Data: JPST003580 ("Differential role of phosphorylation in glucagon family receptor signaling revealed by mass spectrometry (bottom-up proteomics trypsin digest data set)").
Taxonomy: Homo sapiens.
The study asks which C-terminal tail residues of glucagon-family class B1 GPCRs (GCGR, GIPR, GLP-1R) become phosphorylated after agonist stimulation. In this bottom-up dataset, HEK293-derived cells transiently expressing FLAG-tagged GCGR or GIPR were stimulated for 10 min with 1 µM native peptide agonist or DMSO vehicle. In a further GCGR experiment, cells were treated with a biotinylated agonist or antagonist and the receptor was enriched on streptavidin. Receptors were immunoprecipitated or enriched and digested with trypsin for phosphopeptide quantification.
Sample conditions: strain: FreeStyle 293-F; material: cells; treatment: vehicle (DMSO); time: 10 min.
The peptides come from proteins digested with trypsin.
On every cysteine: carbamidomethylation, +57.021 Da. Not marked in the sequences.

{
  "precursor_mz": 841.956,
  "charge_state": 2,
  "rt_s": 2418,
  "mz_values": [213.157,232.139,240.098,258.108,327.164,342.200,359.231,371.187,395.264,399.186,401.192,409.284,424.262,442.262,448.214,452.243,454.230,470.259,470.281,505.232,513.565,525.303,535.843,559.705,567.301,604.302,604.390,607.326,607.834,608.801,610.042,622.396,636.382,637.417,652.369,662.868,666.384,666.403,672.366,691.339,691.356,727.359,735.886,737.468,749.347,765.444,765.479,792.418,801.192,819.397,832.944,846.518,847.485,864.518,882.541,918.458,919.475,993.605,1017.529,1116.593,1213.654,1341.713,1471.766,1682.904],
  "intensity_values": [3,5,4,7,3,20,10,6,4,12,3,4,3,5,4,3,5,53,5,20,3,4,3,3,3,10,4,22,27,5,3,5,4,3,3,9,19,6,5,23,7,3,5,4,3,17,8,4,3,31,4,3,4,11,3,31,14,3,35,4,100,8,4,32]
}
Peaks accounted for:
mz,ion
1213.654,y12
470.259,b4
1017.529,y10
1682.904,prec
918.458,y9
819.397,y8
691.339,y7
607.326,y12^2
342.200,b3
505.232,y5
666.384,b6
765.444,b7
864.518,b8
604.302,y6
1341.713,y13
258.108,EQ internal
735.886,y14^2
442.262,a4
454.230,EQPV internal
232.139,y2
832.944,prec-H2O^2
847.485,b8-NH3
1116.593,y11
448.214,y4
240.098,EQ-H2O internal
395.264,PVVV internal
792.418,y15^2
213.157,b2
846.518,b8-H2O
452.243,b4-H2O
727.359,y14-NH3^2
401.192,y8-H2O^2
Peptide matches:
#1 VLEQPVVVQSVGTDGR | very strong, 99%
Elemental formula: C72H123N21O25; Matched intensity: 74%; Bonds covered: 13 of 15; Observed mass: 1681.897 Da; Stretches of unproven order: T13-D14, G15-R16